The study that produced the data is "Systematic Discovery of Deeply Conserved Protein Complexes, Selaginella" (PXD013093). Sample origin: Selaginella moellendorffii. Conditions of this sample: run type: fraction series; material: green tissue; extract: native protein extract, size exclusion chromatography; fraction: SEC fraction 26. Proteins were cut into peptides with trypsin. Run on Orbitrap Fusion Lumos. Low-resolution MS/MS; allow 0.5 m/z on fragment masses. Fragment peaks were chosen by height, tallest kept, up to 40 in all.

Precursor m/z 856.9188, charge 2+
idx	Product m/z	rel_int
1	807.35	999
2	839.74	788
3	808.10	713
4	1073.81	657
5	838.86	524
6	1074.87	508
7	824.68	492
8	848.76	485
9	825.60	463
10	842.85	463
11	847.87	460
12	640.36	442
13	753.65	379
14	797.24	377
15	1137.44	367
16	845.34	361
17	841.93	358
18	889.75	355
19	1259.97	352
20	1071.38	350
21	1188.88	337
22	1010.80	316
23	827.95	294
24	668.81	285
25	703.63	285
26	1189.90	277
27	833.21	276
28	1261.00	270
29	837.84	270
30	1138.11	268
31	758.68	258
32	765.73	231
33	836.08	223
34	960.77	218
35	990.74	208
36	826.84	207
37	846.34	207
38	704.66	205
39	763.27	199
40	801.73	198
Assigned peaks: 640.36 [y_7], 753.65 [y_8], 824.68 [y_9], 1010.80 [y_11], 703.63 [b_7], 889.75 [b_9], 960.77 [b_10], 1073.81 [b_11], 1188.88 [b_12], 1259.97 [b_13], 763.27 [y_16-H2O++], 847.87 [prec-H2O++], 1074.87 [b_11 iso1], 1189.90 [b_12 iso1], 1261.00 [b_13 iso1]
Candidate sequences:
1. AVAHQPVSVAIDAGGSSM[Oxidation] | 45%
2. something else | 55%
Precursor neutral mass: 1711.823 Da